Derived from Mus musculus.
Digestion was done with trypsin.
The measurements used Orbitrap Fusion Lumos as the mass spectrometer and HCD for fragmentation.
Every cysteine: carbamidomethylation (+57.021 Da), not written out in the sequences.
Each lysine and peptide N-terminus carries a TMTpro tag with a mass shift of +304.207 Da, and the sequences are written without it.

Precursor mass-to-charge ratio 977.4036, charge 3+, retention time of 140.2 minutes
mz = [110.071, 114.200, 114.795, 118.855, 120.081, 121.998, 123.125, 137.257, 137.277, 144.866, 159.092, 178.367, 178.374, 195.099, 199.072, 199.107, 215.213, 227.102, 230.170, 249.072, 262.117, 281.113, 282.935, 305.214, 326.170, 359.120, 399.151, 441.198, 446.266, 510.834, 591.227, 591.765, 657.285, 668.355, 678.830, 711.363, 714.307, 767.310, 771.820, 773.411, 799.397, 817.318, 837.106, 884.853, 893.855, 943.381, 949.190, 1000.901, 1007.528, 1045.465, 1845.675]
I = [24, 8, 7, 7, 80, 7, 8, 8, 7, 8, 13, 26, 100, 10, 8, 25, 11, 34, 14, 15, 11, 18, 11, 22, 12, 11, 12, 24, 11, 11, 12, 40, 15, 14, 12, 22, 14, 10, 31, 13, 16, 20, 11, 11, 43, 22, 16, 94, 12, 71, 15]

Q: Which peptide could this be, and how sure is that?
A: FSEMMDHMGGDEDVDLPEVDGADD (prob. 0.99)

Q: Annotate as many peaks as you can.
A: immonium H = 110.071; immonium F = 120.081; internal PE-CO = 199.107; internal PE = 227.102; y2 = 249.072; intact tag = 305.214; internal DLP = 326.170; y4-H2O = 359.120; internal PEVD = 441.198; y6 = 591.227; b7^2 = 591.765; b8^2 = 657.285; b3 = 668.355; b10^2 = 714.307; b11^2 = 771.820; b4 = 799.397; y8 = 817.318; b13-H2O^2 = 884.853; b13^2 = 893.855; b14^2 = 943.381; b15^2 = 1000.901; b6 = 1045.465

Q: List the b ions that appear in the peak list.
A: b3, b4, b6, b7, b8, b10, b11, b13, b14 and b15.

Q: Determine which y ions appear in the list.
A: y2, y6 and y8.

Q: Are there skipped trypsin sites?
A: It has none.

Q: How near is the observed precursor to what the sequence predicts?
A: Calc. m/z 977.4040, error -0.4 ppm.